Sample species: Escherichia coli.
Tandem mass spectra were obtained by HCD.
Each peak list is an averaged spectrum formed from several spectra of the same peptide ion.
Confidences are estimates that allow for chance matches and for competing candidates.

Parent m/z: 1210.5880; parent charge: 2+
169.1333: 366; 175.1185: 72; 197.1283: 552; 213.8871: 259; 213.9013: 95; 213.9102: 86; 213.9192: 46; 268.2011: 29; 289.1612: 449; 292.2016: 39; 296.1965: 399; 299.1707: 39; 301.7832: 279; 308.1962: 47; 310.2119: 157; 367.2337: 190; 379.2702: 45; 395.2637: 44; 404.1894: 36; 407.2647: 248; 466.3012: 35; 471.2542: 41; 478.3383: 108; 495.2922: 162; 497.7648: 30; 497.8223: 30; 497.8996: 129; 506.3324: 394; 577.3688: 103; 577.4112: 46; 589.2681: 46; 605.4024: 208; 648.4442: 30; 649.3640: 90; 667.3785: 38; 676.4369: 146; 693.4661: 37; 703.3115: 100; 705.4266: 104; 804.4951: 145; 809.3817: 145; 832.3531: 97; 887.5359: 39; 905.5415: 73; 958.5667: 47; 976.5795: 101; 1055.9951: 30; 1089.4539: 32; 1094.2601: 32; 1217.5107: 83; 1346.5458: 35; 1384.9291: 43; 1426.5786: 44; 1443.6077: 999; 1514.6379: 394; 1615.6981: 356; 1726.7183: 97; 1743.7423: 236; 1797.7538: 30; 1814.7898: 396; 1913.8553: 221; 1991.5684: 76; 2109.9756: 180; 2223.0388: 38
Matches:
1. VPLPVVAQ[+0.9840]TAPEQQEENNADNR | 0.99
Modified residues: deamidation on Q8; Share of listed intensity explained: 64%; Bonds covered: 18 of 21; Protein match: Ribonuclease E (rne, P21513); Protein's organism: Escherichia coli; Order not fixed by the main ion series: V1-P2, Q14-E15, N18-A19
Fragment annotation: y1 +R (175.1185) | y2 +N (289.1612) | y3 +D (404.1894) | y5 +NA (589.2681) | y6 +N (703.3115) | y7 +E (832.3531) | y9 +QE (1089.4539) | y10 +Q (1217.5107) | y11 +E (1346.5458) | y12 +P (1443.6077) | y13 +A (1514.6379) | y14 +T (1615.6981) | b2 +VP (197.1283) | b3 +L (310.2119) | b4 +P (407.2647) | b5 +V (506.3324) | b6 +V (605.4024) | b7 +A (676.4369) | y12-NH3 (1426.5786) | y15-H2O (1726.7183) | y16-H2O (1797.7538) | b3-H2O (292.2016) | a2 (169.1333) | a4 (379.2702) | a5 (478.3383) | a6 (577.4112) | a7 (648.4442) | internal PVV (296.1965) | internal PLP (308.1962) | internal PVVA (367.2337) | internal PLPVVA (577.3688)